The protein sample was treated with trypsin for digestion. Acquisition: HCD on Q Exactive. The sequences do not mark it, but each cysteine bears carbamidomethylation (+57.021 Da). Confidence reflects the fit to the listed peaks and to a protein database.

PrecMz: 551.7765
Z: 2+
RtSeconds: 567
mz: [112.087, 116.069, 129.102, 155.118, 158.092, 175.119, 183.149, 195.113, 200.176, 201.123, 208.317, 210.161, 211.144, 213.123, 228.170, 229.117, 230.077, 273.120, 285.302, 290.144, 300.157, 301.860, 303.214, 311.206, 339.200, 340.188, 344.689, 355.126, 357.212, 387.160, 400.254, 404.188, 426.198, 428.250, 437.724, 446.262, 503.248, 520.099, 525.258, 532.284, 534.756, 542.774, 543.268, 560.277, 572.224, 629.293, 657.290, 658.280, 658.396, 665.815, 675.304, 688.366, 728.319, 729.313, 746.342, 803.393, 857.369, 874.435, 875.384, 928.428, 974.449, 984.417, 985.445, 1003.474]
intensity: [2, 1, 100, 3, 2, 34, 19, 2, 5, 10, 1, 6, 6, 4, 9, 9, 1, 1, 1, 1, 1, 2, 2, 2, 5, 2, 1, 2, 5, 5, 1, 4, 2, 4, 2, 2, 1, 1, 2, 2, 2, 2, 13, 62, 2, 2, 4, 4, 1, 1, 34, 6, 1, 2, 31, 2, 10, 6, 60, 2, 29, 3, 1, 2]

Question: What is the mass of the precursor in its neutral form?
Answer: 1101.538 Da, i.e. (m/z − 1.00728) × 2.

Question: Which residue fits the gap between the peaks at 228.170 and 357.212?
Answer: The interval measures 129.042 and matches glutamate (E), residue mass 129.043.

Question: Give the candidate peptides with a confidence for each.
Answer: {"KVEADGVNDR": "99%"}

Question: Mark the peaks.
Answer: y1 at 175.119; y2 at 290.144; y3 at 404.188; y5 at 560.277; y6 at 675.304; y7 at 746.342; y8 at 875.384; y9 at 974.449; b2 at 228.170; b3 at 357.212; b4 at 428.250; b9 at 928.428; y1-NH3 at 158.092; y2-NH3 at 273.120; y3-NH3 at 387.160; y6-H2O at 657.290; y6-NH3 at 658.280; y7-NH3 at 729.313; y8-H2O at 857.369; b2-H2O at 210.161; b2-NH3 at 211.144; b3-H2O at 339.200; b3-NH3 at 340.188; a2 at 200.176; a4 at 400.254; precursor-H2O++ at 542.774; int. VE-CO at 201.123; int. VE at 229.117; int. ND at 230.077; int. VEA at 300.157; imm(R-NH3) at 112.087

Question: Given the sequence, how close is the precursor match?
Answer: Calculated m/z 551.7780 implies an error of -2.7 ppm.

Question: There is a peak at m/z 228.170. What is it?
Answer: The signal at m/z 228.170 is annotated b2: the first 2 residues (KV), charge 1+.

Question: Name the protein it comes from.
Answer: Histidine kinase/HSP90-like ATPase domain-containing protein (BJF96_g10073, A0AA44W839), residues 622 to 631 (other genes whose proteins hold it: 1).

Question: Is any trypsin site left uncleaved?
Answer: Missed cleavage count: 1; located after K1.